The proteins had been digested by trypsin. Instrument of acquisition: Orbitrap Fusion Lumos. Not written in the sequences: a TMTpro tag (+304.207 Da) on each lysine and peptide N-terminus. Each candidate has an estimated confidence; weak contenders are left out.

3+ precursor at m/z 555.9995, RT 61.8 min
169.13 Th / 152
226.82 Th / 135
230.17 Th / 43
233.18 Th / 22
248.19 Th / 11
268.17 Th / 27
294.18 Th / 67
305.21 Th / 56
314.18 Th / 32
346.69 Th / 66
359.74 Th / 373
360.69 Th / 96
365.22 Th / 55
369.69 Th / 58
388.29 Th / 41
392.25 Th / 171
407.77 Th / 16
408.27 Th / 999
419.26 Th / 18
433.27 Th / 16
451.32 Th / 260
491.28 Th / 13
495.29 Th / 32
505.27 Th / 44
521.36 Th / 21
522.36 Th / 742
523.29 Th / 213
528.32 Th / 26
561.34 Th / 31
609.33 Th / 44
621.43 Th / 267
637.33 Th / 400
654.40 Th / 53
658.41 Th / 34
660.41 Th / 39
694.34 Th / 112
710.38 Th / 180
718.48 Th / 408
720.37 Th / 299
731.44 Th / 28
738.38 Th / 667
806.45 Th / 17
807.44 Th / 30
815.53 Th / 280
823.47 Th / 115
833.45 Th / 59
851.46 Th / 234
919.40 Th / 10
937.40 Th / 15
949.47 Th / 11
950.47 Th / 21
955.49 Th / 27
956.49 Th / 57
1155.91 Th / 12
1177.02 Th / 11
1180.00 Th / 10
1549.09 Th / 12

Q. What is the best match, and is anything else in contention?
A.
* SMNTLPPVAK (confidence 99%)

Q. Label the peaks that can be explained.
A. 408.27 y5^2, 522.36 y2, 738.38 b4, 718.48 y4, 637.33 b3, 359.74 y4^2, 720.37 b4-H2O, 815.53 y5, 621.43 y3, 451.32 y1, 851.46 b5, 523.29 b2, 710.38 a4, 392.25 b1, 823.47 a5, 294.18 int. PPV, 833.45 b5-H2O, 305.21 whole tag, 365.22 int. PPVA, 609.33 a3, 505.27 b2-H2O, 495.29 a2, 268.17 int. PVA